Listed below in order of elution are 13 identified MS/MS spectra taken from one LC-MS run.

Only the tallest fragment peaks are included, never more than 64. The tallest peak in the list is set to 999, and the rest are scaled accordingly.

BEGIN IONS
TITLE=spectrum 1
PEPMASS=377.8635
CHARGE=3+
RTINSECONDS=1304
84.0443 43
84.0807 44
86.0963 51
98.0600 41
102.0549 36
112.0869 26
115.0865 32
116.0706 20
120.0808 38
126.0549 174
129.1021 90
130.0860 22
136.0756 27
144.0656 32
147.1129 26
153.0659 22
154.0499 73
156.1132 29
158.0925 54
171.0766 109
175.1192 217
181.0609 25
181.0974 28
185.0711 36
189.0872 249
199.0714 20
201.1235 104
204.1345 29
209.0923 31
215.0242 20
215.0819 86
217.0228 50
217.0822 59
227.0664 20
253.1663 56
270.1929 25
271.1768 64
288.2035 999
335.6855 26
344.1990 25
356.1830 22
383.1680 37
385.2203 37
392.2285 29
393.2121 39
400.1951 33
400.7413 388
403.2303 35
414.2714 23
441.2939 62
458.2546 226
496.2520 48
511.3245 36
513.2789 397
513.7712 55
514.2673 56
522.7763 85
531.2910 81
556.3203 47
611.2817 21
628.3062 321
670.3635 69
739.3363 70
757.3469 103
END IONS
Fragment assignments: 175.12 -> y1 +R, 288.20 -> y2 +L, 403.23 -> y3 +D, 531.29 -> y4 +Q, 344.20 -> y5^2+ +R, 400.74 -> y6^2+ +L, 458.25 -> y7^2+ +D, 522.78 -> y8^2+ +E, 217.08 -> b2 +SE, 158.09 -> y1-NH3, 270.19 -> y2-H2O, 271.18 -> y2-NH3, 385.22 -> y3-H2O, 513.28 -> y4-H2O, 514.27 -> y4-NH3, 670.36 -> y5-NH3, 335.69 -> y5-NH3^2+, 392.23 -> y6-NH3^2+, 513.77 -> y8-H2O^2+, 199.07 -> b2-H2O, 189.09 -> a2, 400.20 -> int(RQD), 84.04 -> E-H2O immonium, 86.10 -> L/I immonium, 102.05 -> E immonium, 112.09 -> R-NH3 immonium
Assignment: SEDLRQDLR
Posterior probability: 99%
Precursor neutral mass: 1130.569 Da

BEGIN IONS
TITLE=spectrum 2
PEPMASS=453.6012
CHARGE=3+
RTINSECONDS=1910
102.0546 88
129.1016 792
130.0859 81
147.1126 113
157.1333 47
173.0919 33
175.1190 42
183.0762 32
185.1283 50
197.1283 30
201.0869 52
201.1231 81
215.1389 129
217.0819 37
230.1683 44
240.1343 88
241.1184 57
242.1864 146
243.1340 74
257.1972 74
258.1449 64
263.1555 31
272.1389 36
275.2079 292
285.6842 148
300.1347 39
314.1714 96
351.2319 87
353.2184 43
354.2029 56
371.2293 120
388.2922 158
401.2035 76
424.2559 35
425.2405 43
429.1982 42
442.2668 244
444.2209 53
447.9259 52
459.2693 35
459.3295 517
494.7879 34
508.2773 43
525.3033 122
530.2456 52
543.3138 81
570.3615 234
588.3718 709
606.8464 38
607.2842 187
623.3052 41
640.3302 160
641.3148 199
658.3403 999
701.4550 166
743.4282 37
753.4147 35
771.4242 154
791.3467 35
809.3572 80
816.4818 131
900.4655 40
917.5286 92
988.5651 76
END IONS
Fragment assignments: 147.11 -> y1 +K, 275.21 -> y2 +K, 388.29 -> y3 +L, 459.33 -> y4 +A, 230.17 -> y4^2+, 588.37 -> y5 +E, 701.46 -> y6 +I, 351.23 -> y6^2+, 816.48 -> y7 +D, 917.53 -> y8 +T, 459.27 -> y8^2+, 988.57 -> y9 +A, 494.79 -> y9^2+, 258.14 -> b2 +KE, 371.23 -> b3 +L, 442.27 -> b4 +A, 543.31 -> b5 +T, 658.34 -> b6 +D, 771.42 -> b7 +I, 900.47 -> b8 +E, 606.85 -> b11^2+ +ALK, 129.10 -> y1-H2O, 130.09 -> y1-NH3, 257.20 -> y2-H2O, 570.36 -> y5-H2O, 285.68 -> y5-H2O^2+, 240.13 -> b2-H2O, 241.12 -> b2-NH3, 353.22 -> b3-H2O, 354.20 -> b3-NH3, 424.26 -> b4-H2O, 425.24 -> b4-NH3, 525.30 -> b5-H2O, 263.16 -> b5-H2O^2+, 640.33 -> b6-H2O, 641.31 -> b6-NH3, 753.41 -> b7-H2O, 743.43 -> a7, 447.93 -> parent-NH3^3+, 157.13 -> int(LA-CO), 173.09 -> int(AT), 183.08 -> int(EA-H2O), 185.13 -> int(LA), 201.09 -> int(EA), 215.14 -> int(EL-CO), 217.08 -> int(TD), 242.19 -> int(LK), 243.13 -> int(EL), 314.17 -> int(ELA), 401.20 -> int(LATD), 429.20 -> int(DIEA), 102.05 -> E immonium
Assignment: KELATDIEALKK
Posterior probability: 99%
Precursor neutral mass: 1357.782 Da

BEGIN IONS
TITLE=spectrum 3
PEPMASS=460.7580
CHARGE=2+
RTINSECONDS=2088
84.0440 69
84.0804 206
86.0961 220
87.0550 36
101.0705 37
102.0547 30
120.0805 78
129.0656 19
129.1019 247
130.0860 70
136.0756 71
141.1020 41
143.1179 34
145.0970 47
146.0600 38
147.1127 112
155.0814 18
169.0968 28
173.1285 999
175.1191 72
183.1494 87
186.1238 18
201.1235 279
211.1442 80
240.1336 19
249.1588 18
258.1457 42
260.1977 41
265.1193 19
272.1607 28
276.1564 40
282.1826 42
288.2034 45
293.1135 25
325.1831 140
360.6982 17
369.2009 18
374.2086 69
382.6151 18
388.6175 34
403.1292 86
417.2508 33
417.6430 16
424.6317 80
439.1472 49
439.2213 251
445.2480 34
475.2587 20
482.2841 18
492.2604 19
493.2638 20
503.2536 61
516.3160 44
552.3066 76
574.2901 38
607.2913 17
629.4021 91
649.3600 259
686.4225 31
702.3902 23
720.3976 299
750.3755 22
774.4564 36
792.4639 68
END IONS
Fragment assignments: 147.11 -> y1 +K, 276.16 -> y2 +E, 439.22 -> y3 +Y, 552.31 -> y4 +I, 649.36 -> y5 +P, 325.18 -> y5^2+, 720.40 -> y6 +A, 360.70 -> y6^2+, 201.12 -> b2 +SL, 272.16 -> b3 +A, 129.10 -> y1-H2O, 130.09 -> y1-NH3, 258.15 -> y2-H2O, 702.39 -> y6-H2O, 173.13 -> a2, 141.10 -> int(AP-CO), 169.10 -> int(AP), 183.15 -> int(PI-CO), 211.14 -> int(PI), 265.12 -> int(YE-CO), 282.18 -> int(LAP), 293.11 -> int(YE), 374.21 -> int(PIY), 445.25 -> int(APIY), 503.25 -> int(PIYE), 84.04 -> E-H2O immonium, 84.08 -> K-NH3 immonium, 86.10 -> L/I immonium, 102.05 -> E immonium, 136.08 -> Y immonium
Assignment: SLAPIYEK
Posterior probability: 99%
Precursor neutral mass: 919.501 Da

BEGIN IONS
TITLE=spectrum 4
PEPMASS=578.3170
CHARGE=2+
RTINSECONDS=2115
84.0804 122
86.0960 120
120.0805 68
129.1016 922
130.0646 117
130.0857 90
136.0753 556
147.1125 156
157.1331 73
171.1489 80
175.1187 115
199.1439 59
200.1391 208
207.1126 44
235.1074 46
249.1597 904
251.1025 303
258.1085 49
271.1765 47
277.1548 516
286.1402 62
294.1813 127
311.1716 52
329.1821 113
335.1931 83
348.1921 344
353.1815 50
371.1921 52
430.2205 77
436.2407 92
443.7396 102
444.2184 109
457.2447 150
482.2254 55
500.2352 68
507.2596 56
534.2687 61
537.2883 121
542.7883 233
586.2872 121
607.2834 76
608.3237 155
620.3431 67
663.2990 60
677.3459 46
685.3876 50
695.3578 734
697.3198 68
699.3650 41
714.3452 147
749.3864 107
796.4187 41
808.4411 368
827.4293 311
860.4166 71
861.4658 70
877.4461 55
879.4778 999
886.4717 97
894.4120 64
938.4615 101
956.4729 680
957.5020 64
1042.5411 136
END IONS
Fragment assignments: 147.11 -> y1 +K, 335.19 -> y3 +TS, 436.24 -> y4 +T, 537.29 -> y5 +T, 608.32 -> y6 +A, 695.36 -> y7 +S, 808.44 -> y8 +I, 879.48 -> y9 +A, 1042.54 -> y10 +Y, 277.15 -> b2 +LY, 348.19 -> b3 +A, 129.10 -> y1-H2O, 130.09 -> y1-NH3, 677.35 -> y7-H2O, 861.47 -> y9-H2O, 249.16 -> a2, 207.11 -> int(YA-CO), 235.11 -> int(YA), 84.08 -> K-NH3 immonium, 86.10 -> L/I immonium, 136.08 -> Y immonium
Assignment: LYAISATTTSK
Posterior probability: 99%
Precursor neutral mass: 1154.619 Da
Apparently also in the isolation window: AKELQEYFK, 2+, precursor 578.31. Ions: 200.14 -> b2, 294.18 -> y2, 329.18 -> b3, 457.24 -> y3, 586.29 -> y4, 699.37 -> b6, 714.35 -> y5, 827.43 -> y6, 956.47 -> y7

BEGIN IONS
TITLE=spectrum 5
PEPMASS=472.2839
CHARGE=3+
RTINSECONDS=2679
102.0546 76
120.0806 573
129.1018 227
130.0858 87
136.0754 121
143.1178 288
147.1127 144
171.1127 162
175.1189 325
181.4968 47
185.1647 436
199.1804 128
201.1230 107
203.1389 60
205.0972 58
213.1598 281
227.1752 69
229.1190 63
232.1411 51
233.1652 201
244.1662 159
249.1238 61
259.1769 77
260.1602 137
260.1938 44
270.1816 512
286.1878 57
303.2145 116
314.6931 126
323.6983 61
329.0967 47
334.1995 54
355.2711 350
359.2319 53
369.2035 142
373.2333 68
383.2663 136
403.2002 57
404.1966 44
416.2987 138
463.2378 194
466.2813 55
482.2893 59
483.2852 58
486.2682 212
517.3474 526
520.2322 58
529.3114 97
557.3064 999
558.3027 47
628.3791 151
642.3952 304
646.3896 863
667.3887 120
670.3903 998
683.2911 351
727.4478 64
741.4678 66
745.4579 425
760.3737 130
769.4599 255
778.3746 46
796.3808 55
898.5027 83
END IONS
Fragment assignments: 175.12 -> y1 +R, 303.21 -> y2 +K, 416.30 -> y3 +I, 517.35 -> y4 +T, 259.18 -> y4^2+, 646.39 -> y5 +E, 323.70 -> y5^2+, 745.46 -> y6 +V, 373.23 -> y6^2+, 486.27 -> b4, 557.31 -> b5 +A, 670.39 -> b6 +I, 769.46 -> b7 +V, 898.50 -> b8 +E, 286.19 -> y2-NH3, 628.38 -> y5-H2O, 314.69 -> y5-H2O^2+, 727.45 -> y6-H2O, 529.31 -> a5, 642.40 -> a6, 741.47 -> a7, 466.28 -> parent-H2O^3+, 185.16 -> int(IV-CO), 201.12 -> int(VE-CO), 213.16 -> int(IV), 229.12 -> int(VE), 102.05 -> E immonium
Assignment: TRVEAIVETIKR
Posterior probability: 99%
Precursor neutral mass: 1413.830 Da

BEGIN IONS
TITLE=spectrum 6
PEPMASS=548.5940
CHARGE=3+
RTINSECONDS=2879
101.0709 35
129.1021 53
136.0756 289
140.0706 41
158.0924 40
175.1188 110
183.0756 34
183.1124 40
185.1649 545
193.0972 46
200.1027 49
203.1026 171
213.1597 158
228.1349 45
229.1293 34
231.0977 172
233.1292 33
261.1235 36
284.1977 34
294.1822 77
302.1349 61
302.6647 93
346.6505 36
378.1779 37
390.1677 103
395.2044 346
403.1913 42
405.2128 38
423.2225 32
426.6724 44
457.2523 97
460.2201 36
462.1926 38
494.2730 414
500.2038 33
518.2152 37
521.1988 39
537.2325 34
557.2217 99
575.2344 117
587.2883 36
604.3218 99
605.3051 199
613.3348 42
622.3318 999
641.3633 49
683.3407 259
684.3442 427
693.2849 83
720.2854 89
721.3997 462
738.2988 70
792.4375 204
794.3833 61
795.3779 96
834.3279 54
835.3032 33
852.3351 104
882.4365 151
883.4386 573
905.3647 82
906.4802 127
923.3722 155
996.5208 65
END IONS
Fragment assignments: 175.12 -> y1 +R, 395.20 -> y3 +GY, 494.27 -> y4 +V, 622.33 -> y5 +Q, 721.40 -> y6 +V, 792.44 -> y7 +A, 906.48 -> y8 +N, 231.10 -> b2 +TE, 302.13 -> b3 +A, 518.22 -> b5 +TD, 575.23 -> b6 +G, 738.30 -> b7 +Y, 852.34 -> b8 +N, 923.37 -> b9 +A, 158.09 -> y1-NH3, 378.18 -> y3-NH3, 605.31 -> y5-NH3, 500.20 -> b5-H2O, 557.22 -> b6-H2O, 720.29 -> b7-H2O, 834.33 -> b8-H2O, 905.36 -> b9-H2O, 203.10 -> a2, 228.13 -> int(VQ), 101.07 -> Q immonium, 136.08 -> Y immonium
Assignment: TEATDGYNAVQVGYR
Posterior probability: 99%
Precursor neutral mass: 1642.760 Da
Apparently also in the isolation window: VIAQPYEFK, 2+, precursor 547.80. Ions: 213.16 -> b2, 284.20 -> b3, 294.18 -> y2, 423.22 -> y3, 683.34 -> y5, 882.44 -> y7

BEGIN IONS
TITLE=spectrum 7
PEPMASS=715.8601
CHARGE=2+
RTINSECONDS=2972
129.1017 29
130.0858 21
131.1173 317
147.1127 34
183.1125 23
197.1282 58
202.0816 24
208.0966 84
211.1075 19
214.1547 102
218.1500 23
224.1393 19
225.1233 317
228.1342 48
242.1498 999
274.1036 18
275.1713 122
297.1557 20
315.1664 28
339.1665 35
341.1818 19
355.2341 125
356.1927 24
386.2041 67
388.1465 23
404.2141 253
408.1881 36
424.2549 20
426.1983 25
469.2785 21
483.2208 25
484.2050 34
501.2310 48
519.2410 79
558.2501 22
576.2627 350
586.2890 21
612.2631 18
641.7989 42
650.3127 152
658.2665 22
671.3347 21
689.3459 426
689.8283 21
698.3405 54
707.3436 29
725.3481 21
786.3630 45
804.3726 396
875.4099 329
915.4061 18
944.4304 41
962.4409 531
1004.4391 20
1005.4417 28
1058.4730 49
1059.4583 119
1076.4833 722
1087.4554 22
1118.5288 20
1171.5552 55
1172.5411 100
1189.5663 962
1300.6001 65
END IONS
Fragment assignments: 147.11 -> y1 +K, 218.15 -> y2 +A, 275.17 -> y3 +G, 404.21 -> y4 +E, 519.24 -> y5 +D, 576.26 -> y6 +G, 689.35 -> y7 +L, 804.37 -> y8 +D, 875.41 -> y9 +A, 962.44 -> y10 +S, 1076.48 -> y11 +N, 1189.57 -> y12 +L, 242.15 -> b2 +LQ, 355.23 -> b3 +L, 469.28 -> b4 +N, 129.10 -> y1-H2O, 130.09 -> y1-NH3, 386.20 -> y4-H2O, 501.23 -> y5-H2O, 558.25 -> y6-H2O, 671.33 -> y7-H2O, 786.36 -> y8-H2O, 944.43 -> y10-H2O, 1058.47 -> y11-H2O, 1059.46 -> y11-NH3, 1171.56 -> y12-H2O, 1172.54 -> y12-NH3, 1300.60 -> y13-NH3, 650.31 -> y13-H2O^2+, 224.14 -> b2-H2O, 225.12 -> b2-NH3, 725.35 -> b7-NH3, 214.15 -> a2, 707.34 -> parent-NH3^2+, 202.08 -> int(NS), 228.13 -> int(LN), 274.10 -> int(SAD), 297.16 -> int(LNS-H2O), 315.17 -> int(LNS), 356.19 -> int(QLN), 388.15 -> int(NSAD)
Assignment: LQLNSADLGDEGAK
Posterior probability: 99%
Precursor neutral mass: 1429.706 Da

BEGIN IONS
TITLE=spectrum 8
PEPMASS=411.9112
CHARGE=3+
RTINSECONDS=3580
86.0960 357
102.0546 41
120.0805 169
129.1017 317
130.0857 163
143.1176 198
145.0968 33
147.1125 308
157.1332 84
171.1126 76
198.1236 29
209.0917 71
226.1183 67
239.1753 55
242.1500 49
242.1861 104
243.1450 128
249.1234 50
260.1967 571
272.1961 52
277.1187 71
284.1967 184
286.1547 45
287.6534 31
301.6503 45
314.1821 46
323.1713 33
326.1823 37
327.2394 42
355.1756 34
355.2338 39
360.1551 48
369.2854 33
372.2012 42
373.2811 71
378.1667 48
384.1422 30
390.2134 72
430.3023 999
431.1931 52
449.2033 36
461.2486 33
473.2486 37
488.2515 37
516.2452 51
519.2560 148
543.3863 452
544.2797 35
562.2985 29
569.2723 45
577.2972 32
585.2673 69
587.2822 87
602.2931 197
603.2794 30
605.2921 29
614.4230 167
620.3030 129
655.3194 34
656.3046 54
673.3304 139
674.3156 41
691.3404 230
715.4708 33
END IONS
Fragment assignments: 147.11 -> y1 +K, 260.20 -> y2 +L, 373.28 -> y3 +I, 430.30 -> y4 +G, 543.39 -> y5 +I, 272.20 -> y5^2+, 614.42 -> y6 +A, 715.47 -> y7 +T, 243.15 -> b2 +NK, 390.21 -> b3 +F, 519.26 -> b4 +E, 620.30 -> b5 +T, 691.34 -> b6 +A, 129.10 -> y1-H2O, 130.09 -> y1-NH3, 242.19 -> y2-H2O, 226.12 -> b2-NH3, 372.20 -> b3-H2O, 602.29 -> b5-H2O, 603.28 -> b5-NH3, 301.65 -> b5-H2O^2+, 673.33 -> b6-H2O, 674.32 -> b6-NH3, 143.12 -> int(IG-CO), 171.11 -> int(IG), 242.15 -> int(AIG), 249.12 -> int(FE-CO), 277.12 -> int(FE), 284.20 -> int(IGI), 355.23 -> int(AIGI), 360.16 -> int(FET-H2O), 378.17 -> int(FET), 449.20 -> int(FETA), 86.10 -> L/I immonium, 102.05 -> E immonium, 120.08 -> F immonium
Assignment: NKFETAIGILK
Posterior probability: 99%
Precursor neutral mass: 1232.712 Da

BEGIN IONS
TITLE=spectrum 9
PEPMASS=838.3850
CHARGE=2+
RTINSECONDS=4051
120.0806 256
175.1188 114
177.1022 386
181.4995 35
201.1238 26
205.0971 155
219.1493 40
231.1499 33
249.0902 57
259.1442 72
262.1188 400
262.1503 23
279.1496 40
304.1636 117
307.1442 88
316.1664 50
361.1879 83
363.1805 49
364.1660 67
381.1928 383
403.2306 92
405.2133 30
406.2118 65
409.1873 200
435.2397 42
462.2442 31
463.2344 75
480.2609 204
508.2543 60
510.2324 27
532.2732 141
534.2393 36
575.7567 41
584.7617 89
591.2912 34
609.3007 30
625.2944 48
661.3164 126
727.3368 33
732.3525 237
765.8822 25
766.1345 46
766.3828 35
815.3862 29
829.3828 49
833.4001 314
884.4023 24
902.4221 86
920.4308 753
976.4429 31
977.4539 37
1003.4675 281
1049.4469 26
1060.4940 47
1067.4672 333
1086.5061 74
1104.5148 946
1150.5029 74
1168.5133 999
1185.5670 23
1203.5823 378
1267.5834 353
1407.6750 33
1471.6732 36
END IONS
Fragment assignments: 175.12 -> y1 +R, 304.16 -> y2 +E, 403.23 -> y3 +V, 532.27 -> y4 +E, 661.32 -> y5 +E, 732.35 -> y6 +A, 833.40 -> y7 +T, 920.43 -> y8 +S, 1067.47 -> y9 +M(ox), 534.24 -> y9^2+, 1168.51 -> y10 +T, 584.76 -> y10^2+, 1267.58 -> y11 +V, 1471.67 -> y13 +GF, 205.10 -> b2 +GF, 262.12 -> b3 +G, 409.19 -> b4 +F, 508.25 -> b5 +V, 609.30 -> b6 +T, 815.39 -> y7-H2O, 902.42 -> y8-H2O, 1003.47 -> y9-CH4SO, 1104.51 -> y10-CH4SO, 1150.50 -> y10-H2O, 575.76 -> y10-H2O^2+, 1203.58 -> y11-CH4SO, 625.29 -> y11-H2O^2+, 1407.68 -> y13-CH4SO, 727.34 -> y13-H2O^2+, 591.29 -> b6-H2O, 177.10 -> a2, 381.19 -> a4, 480.26 -> a5, 829.38 -> parent-H2O^2+, 201.12 -> int(VT), 249.09 -> int(TM(ox)), 405.21 -> int(GFVT), 120.08 -> F immonium
Assignment: GFGFVTM(ox)STAEEVER
Posterior probability: 99%
Precursor neutral mass: 1674.755 Da

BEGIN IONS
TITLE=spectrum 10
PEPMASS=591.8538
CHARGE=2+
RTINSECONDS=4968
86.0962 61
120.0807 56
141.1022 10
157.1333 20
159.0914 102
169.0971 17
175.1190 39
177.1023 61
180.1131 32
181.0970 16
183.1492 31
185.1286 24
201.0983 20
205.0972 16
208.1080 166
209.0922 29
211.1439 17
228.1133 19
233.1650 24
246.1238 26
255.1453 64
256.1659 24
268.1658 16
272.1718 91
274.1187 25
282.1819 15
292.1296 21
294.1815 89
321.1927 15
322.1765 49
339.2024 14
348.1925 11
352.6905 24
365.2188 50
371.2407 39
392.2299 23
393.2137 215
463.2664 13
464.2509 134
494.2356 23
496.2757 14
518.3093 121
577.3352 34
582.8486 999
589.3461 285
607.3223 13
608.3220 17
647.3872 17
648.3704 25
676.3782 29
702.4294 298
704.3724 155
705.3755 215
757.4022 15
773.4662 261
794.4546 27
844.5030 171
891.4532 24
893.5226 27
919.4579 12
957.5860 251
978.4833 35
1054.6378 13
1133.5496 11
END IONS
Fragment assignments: 175.12 -> y1 +R, 272.17 -> y2 +P, 371.24 -> y3 +V, 518.31 -> y4 +F, 589.35 -> y5 +A, 702.43 -> y6 +L, 773.47 -> y7 +A, 844.50 -> y8 +A, 957.59 -> y9 +L, 1054.64 -> y10 +P, 339.20 -> b3 +QPL, 255.15 -> y2-NH3, 208.11 -> b2-H2O, 209.09 -> b2-NH3, 321.19 -> b3-H2O, 322.18 -> b3-NH3, 392.23 -> b4-H2O, 393.21 -> b4-NH3, 463.27 -> b5-H2O, 464.25 -> b5-NH3, 577.34 -> b6-NH3, 647.39 -> b7-H2O, 648.37 -> b7-NH3, 794.45 -> b8-H2O, 893.52 -> b9-H2O, 582.85 -> parent-H2O^2+, 157.13 -> int(LA-CO), 183.15 -> int(PL-CO), 185.13 -> int(LA), 211.14 -> int(PL), 256.17 -> int(LAA), 282.18 -> int(PLA), 86.10 -> L/I immonium, 120.08 -> F immonium
Assignment: QPLAALAFVPR
Posterior probability: 99%
Precursor neutral mass: 1181.693 Da

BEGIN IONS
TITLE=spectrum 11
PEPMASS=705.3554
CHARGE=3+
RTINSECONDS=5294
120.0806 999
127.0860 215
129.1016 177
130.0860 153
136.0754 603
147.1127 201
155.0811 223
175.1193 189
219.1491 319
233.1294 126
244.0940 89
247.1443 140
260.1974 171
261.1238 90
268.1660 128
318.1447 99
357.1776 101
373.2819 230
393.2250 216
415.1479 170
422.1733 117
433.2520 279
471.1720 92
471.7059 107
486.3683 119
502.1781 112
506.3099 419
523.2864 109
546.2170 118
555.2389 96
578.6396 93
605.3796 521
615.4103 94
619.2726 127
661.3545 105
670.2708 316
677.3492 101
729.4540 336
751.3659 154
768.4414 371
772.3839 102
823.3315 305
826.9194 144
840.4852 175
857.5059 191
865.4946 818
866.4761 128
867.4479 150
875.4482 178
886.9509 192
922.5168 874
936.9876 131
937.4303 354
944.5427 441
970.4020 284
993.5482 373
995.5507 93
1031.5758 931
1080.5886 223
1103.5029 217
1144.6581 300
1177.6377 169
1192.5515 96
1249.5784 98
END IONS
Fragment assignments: 175.12 -> y1 +R, 393.23 -> y3 +AF, 506.31 -> y4 +L, 605.38 -> y5 +V, 768.44 -> y6 +Y, 865.49 -> y7 +P, 433.25 -> y7^2+, 922.52 -> y8 +G, 993.55 -> y9 +A, 1080.59 -> y10 +S, 1177.64 -> y11 +P, 155.08 -> b2 +GP, 268.17 -> b3 +L, 523.29 -> b6 +PAS, 937.43 -> b10, 1192.55 -> b13 +PSA, 1249.58 -> b14 +G, 1103.50 -> b12-H2O, 127.09 -> a2, 233.13 -> int(PY-CO), 261.12 -> int(PY), 318.14 -> int(GPY), 415.15 -> int(PSDD), 555.24 -> int(PASPSD), 120.08 -> F immonium, 136.08 -> Y immonium
Assignment: GPLPASPSDDPSAGPYVLAFR
Posterior probability: 99%
Precursor neutral mass: 2113.044 Da
Apparently also in the isolation window: VFEQDM(ox)GFLSSQNEILLK, 3+, precursor 705.35. Ions: 147.11 -> y1, 247.14 -> b2, 260.20 -> y2, 373.28 -> y3, 486.37 -> y4, 615.41 -> y5, 619.27 -> b5, 729.45 -> y6, 823.33 -> b7, 857.51 -> y7, 944.54 -> y8, 970.40 -> b8, 1031.58 -> y9, 1144.66 -> y10

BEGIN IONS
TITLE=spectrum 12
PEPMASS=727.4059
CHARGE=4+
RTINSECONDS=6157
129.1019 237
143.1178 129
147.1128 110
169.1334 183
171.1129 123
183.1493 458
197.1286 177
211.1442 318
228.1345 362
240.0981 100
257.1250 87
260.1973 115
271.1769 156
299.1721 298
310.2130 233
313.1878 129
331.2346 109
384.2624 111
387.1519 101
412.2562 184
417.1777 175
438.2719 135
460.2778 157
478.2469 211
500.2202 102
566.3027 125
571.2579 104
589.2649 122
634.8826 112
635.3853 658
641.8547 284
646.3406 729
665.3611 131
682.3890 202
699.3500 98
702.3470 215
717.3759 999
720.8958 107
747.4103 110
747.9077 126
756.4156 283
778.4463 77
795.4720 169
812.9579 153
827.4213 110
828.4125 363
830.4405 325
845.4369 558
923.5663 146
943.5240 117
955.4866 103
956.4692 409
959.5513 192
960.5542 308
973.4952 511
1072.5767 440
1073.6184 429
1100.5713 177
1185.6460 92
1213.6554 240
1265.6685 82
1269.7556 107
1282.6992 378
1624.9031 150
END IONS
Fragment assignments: 147.11 -> y1 +K, 260.20 -> y2 +L, 331.23 -> y3 +A, 460.28 -> y4 +E, 646.34 -> y6 +GE, 717.38 -> y7 +A, 845.44 -> y8 +Q, 973.50 -> y9 +Q, 1185.65 -> y11 +IV, 1282.70 -> y12 +P, 641.85 -> y12^2+, 171.11 -> b2 +VA, 228.13 -> b3 +G, 299.17 -> b4 +A, 412.26 -> b5 +I, 682.39 -> b8 +GNV, 795.47 -> b9 +L, 923.57 -> b10 +K, 720.90 -> b15^2+, 756.42 -> b16^2+ +A, 1624.90 -> b17 +L, 812.96 -> b17^2+, 129.10 -> y1-H2O, 827.42 -> y8-H2O, 828.41 -> y8-NH3, 955.49 -> y9-H2O, 956.47 -> y9-NH3, 478.25 -> y9-H2O^2+, 1265.67 -> y12-NH3, 665.36 -> b8-NH3, 778.45 -> b9-NH3, 747.41 -> b16-H2O^2+, 747.91 -> b16-NH3^2+, 143.12 -> a2, 271.18 -> a4, 384.26 -> a5, 183.15 -> int(LP-CO), 211.14 -> int(LP), 257.13 -> int(QQ), 310.21 -> int(PIV), 313.19 -> int(AGAI), 387.15 -> int(AGEE), 417.18 -> int(PGFD), 438.27 -> int(PIVQ), 589.26 -> int(PGFDTA)
Assignment: VAGAIGNVLKPGFDTALPIVQQAGEEALK
Posterior probability: 99%
Precursor neutral mass: 2905.594 Da

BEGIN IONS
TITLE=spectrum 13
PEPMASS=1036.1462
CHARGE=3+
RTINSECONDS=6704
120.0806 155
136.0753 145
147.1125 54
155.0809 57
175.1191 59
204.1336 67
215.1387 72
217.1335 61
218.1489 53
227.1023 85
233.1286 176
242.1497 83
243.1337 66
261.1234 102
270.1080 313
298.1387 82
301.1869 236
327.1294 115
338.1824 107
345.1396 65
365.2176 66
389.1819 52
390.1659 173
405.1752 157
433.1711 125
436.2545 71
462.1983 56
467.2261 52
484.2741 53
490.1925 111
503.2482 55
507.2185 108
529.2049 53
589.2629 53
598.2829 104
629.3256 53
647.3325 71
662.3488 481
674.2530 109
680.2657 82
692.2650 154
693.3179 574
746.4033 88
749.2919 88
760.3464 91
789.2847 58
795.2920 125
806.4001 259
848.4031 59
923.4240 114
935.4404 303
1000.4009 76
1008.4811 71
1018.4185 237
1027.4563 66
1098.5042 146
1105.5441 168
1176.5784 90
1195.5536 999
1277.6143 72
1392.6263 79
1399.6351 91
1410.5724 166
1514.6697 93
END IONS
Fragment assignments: 175.12 -> y1 +R, 338.18 -> y2 +Y, 467.23 -> y3 +E, 693.32 -> y5 +PE, 806.40 -> y6 +L, 935.44 -> y7 +E, 1098.50 -> y8 +Y, 1195.55 -> y9 +P, 598.28 -> y9^2+, 1399.64 -> y11 +GF, 1514.67 -> y12 +D, 243.13 -> b2 +EL, 484.27 -> b4 +LQ, 647.33 -> b5 +Y, 746.40 -> b6 +V, 629.33 -> b5-H2O, 215.14 -> a2, 227.10 -> int(PE), 233.13 -> int(PY-CO), 242.15 -> int(LQ), 261.12 -> int(PY), 390.17 -> int(PYE), 503.25 -> int(PYEL), 120.08 -> F immonium, 136.08 -> Y immonium
Assignment: ELLQYVGGIEEDM(ox)VDGFPYELPEEYR
Posterior probability: 99%
Precursor neutral mass: 3105.417 Da

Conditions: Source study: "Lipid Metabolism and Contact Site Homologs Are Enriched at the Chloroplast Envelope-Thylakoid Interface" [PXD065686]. The sample is from Lathyrus oleraceus. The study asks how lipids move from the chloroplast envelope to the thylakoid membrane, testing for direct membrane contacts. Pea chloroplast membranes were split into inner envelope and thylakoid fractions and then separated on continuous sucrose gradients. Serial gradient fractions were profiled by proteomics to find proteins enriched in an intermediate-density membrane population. Sample conditions: material: chloroplast membrane fraction; extract: sucrose gradient membrane fraction, in-gel tryptic digest. Peptides were produced with trypsin as the protease. The mass spectrometer used for acquisition was Orbitrap Eclipse.